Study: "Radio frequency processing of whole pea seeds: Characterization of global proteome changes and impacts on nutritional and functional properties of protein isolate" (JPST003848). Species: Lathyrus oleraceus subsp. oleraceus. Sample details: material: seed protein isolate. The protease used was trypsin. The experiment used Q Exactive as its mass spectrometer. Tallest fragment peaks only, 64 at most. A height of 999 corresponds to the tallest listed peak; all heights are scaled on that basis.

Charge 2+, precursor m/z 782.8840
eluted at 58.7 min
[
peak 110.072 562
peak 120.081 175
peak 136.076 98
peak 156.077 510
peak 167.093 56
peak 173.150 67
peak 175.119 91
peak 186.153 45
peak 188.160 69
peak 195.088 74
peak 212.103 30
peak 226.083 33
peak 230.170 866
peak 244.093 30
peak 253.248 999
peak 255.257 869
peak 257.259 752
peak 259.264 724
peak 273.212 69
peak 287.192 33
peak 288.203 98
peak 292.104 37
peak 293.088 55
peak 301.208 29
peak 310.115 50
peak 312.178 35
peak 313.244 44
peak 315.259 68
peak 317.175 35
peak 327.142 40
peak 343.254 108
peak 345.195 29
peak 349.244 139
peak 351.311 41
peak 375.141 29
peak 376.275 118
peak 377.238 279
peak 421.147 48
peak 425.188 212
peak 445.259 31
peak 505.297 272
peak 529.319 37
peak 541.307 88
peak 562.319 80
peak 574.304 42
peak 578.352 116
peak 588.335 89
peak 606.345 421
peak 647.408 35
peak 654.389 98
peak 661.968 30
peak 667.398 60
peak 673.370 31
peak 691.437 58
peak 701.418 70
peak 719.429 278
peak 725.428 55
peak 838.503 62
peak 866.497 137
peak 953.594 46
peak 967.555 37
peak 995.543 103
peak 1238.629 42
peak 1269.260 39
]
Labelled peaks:
- 110.072: imm H
- 120.081: imm F
- 156.077: y1
- 195.088: y2-H2O
- 230.170: intact tag
- 310.115: y3-NH3
- 327.142: y3
- 349.244: a1
- 377.238: b1
- 505.297: b2
- 578.352: a3
- 588.335: b3-H2O
- 606.345: b3
- 691.437: a4
- 701.418: b4-H2O
- 719.429: b4
- 838.503: a5
- 866.497: b5
- 995.543: b6
- 1238.629: b8
Best candidate: (tmt)-FQTLFENENGH, probability 0.99
Chemical formula: C67[13C]4H102N17[15N]O22
Precursor mass error: +0.9 ppm
Bond coverage: 8 of 10
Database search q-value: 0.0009
Order not fixed by the main ion series: N7-E8, N9-G10